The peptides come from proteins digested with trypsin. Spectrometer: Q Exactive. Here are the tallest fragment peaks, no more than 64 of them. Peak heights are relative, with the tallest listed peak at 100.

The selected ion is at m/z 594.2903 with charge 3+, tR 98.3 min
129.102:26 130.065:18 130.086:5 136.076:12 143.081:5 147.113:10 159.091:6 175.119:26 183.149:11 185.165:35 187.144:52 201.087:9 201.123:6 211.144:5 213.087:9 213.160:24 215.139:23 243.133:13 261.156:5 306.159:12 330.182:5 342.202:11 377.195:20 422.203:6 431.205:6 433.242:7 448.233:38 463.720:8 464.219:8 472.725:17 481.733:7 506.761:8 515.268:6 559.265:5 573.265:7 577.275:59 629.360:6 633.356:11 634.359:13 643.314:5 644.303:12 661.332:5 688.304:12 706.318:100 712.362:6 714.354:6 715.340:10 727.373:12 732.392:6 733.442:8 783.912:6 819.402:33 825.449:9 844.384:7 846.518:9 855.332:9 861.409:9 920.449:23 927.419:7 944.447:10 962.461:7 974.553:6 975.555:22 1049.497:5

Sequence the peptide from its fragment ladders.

Precursor neutral mass is 1779.849 Da (m/z 594.2903, charge state 3+).

In the y series, reading runs from the C-terminus and begins at water plus a proton (19.018):
y1 175.119: +156.101 = R
y2 306.159: +131.040 = M
y3 377.195: +71.036 = A
y4 448.233: +71.038 = A
y5 577.275: +129.042 = E
y6 706.318: +129.043 = E
y7 819.402: +113.084 = L/I
y8 920.449: +101.047 = T
y9 1049.497: +129.048 = E
From the last y ion to the whole peptide (MH+): 731.36 = an unread stretch

The b ions, taken from the N-terminus, build up from a proton (1.007):
b ion 661.332: +660.325 = an unread stretch
b ion 861.409: +200.077 = possibly A + E, or C + P
b ion 962.461: +101.052 = T

Joining the ladders at b 661.332 and y 1049.497: 71.03 = A

These singly charged ions give only part of the sequence: [660.325 Da]AETLEEAAMR. Any L could be I.

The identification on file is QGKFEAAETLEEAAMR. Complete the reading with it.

The gap of 660.325 is QGKFEA, calculated 660.323.
The peptide's calculated mass is 1779.846 Da.

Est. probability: 99%
Annotated peaks: 175.119 y1 +R, 306.159 y2 +M, 377.195 y3 +A, 448.233 y4 +A, 577.275 y5 +E, 706.318 y6 +E, 819.402 y7 +L, 920.449 y8 +T, 1049.497 y9 +E, 661.332 b6, 861.409 b8 +AE, 431.205 b8++, 962.461 b9 +T, 481.733 b9++, 559.265 y5-H2O, 688.304 y6-H2O, 573.265 b5-NH3, 643.314 b6-H2O, 644.303 b6-NH3, 714.354 b7-H2O, 715.340 b7-NH3, 844.384 b8-NH3, 422.203 b8-H2O++, 944.447 b9-H2O, 472.725 b9-H2O++, 143.081 int. AA, 187.144 int. TL-CO, 201.087 int. EA, 215.139 int. TL, 243.133 int. LE